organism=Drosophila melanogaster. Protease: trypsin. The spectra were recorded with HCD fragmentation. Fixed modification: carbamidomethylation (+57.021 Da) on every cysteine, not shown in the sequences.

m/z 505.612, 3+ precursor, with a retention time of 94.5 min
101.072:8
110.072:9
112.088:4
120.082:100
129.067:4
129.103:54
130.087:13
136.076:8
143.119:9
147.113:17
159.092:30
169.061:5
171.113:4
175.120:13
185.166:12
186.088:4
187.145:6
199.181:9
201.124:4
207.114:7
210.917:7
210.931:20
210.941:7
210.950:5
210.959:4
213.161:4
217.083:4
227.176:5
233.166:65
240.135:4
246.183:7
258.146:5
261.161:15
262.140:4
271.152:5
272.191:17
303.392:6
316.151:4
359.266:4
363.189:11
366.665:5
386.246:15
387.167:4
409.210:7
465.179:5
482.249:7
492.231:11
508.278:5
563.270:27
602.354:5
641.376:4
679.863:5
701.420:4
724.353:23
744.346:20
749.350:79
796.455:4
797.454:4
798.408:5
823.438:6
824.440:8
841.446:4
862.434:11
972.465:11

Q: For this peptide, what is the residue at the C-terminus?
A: R (arginine).

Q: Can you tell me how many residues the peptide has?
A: The peptide has 12 residues.

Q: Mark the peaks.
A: imm F (120.082) | b6 (744.346) | y4(2+) (272.191) | y6(2+) (386.246) | y1 (175.120) | b8 (972.465) | b4 (482.249) | b2 (271.152) | y11(2+) (679.863) | imm R-17 (112.088) | y5-17 (641.376)

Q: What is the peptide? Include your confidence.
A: RNPNFDLDVLRR (very strong)

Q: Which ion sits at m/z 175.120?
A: Assignment for m/z 175.120: y1, i.e. the last residue (R), charge 1+.